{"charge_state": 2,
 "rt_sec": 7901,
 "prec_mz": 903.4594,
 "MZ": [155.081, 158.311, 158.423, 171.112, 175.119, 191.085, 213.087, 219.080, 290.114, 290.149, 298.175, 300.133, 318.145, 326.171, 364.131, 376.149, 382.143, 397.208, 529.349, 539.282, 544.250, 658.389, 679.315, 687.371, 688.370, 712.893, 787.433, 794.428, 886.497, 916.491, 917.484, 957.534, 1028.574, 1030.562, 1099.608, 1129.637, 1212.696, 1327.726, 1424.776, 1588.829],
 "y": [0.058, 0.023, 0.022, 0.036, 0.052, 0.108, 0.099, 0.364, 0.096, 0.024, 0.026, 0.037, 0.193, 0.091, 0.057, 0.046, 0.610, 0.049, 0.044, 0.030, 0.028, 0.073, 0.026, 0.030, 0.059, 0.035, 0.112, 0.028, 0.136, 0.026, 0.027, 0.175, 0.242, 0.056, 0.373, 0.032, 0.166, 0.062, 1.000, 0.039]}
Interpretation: none found

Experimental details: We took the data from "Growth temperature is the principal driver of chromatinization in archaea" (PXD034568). Cleaved with trypsin. The peptide ions were fragmented by HCD; the mass spectrometer was Q Exactive.